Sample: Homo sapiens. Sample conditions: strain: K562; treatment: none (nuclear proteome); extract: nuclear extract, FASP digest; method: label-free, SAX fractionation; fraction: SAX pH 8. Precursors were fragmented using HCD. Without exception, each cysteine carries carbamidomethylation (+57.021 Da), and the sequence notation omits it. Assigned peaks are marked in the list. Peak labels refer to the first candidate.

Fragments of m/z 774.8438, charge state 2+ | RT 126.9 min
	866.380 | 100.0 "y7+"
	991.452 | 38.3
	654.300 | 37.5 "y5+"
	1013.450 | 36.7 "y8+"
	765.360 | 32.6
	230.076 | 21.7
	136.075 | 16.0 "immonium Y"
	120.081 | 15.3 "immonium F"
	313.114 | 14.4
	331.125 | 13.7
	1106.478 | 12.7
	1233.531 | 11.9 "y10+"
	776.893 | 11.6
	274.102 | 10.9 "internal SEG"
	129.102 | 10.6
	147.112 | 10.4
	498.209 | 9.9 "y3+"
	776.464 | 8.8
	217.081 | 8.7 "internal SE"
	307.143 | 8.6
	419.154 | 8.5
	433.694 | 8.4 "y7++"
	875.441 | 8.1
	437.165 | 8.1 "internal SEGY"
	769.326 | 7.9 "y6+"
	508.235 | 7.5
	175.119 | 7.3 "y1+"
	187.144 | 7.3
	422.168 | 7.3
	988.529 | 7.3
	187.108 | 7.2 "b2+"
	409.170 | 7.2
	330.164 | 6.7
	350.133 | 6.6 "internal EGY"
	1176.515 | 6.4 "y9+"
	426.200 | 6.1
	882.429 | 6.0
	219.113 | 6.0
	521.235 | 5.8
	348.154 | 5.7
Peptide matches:
#1 VSEGYFPDGVYCR, almost certain, 99%
Mods: only the fixed ones
Chemical formula: C69H97N17O22S
Share of listed intensity explained: 52%